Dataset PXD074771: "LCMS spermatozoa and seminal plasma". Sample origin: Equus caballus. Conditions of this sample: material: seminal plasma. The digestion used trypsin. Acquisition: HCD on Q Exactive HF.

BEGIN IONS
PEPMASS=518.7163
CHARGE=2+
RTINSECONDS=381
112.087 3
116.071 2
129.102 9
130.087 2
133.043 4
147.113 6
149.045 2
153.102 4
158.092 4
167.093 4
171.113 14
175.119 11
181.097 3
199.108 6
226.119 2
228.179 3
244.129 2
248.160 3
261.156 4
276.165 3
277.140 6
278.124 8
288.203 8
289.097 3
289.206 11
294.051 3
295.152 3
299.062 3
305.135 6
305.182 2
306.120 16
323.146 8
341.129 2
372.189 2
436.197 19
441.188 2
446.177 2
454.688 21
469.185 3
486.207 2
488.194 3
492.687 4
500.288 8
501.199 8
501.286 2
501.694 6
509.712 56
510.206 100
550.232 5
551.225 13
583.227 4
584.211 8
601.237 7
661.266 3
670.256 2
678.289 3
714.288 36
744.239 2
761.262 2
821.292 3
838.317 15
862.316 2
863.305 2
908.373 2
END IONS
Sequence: QH[Carbamidomethyl]YDC[Carbamidomethyl]TR [highly likely]
Chemical formula: C41H61N15O15S
Monoisotopic mass: 1035.4192 Da
Mass error: -1.1 ppm
Intensity explained: 65%
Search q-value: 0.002
Neutral mass: 1035.418 Da
Assigned peaks: 112.09 = imm R-NH3; 133.04 = imm C(cam); 158.09 = y1-NH3; 175.12 = y1; 276.17 = y2; 295.15 = a2; 305.14 = b2-H2O; 306.12 = b2-NH3; 323.15 = b2; 436.20 = y3; 446.18 = y6-NH3 2+; 454.69 = y6 2+; 469.19 = b3-NH3; 486.21 = b3; 509.71 = p-H2O 2+; 510.21 = p-NH3 2+; 551.23 = y4; 583.23 = b4-H2O; 584.21 = b4-NH3; 601.24 = b4; 714.29 = y5; 744.24 = b5-NH3; 761.26 = b5; 862.32 = b6; 908.37 = y6